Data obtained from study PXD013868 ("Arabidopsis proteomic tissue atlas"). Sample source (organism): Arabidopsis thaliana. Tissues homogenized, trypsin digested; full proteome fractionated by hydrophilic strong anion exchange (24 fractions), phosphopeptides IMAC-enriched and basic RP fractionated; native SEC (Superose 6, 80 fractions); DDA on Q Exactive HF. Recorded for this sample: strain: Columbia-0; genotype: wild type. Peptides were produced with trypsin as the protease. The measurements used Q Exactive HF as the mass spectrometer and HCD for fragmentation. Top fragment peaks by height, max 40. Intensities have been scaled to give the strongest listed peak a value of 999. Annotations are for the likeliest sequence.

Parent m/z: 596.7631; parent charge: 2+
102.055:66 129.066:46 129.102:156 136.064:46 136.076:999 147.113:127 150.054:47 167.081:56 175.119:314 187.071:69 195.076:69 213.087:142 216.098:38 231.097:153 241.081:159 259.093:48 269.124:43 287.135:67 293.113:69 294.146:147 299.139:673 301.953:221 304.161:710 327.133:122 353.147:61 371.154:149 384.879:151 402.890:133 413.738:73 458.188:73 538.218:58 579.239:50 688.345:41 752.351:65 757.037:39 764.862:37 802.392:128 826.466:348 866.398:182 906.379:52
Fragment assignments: 102.055 is E immonium, 129.102 is y1-H2O, 136.076 is Y immonium, 147.113 is y1, 294.146 is y2, 299.139 is a2, 327.133 is b2, 538.218 is y4, 752.351 is y6, 802.392 is y7-CH4SO, 866.398 is y7
Possible peptides: {"YYNTIEDM[+15.9949]K": "99%"}
Mods: oxidation on M8
Calculated monoisotopic mass: 1191.5118 Da
Share of listed intensity explained: 44%
Backbone bonds with an ion: 5 of 8
Order not shown by the fragments: T4-I5, E6-D7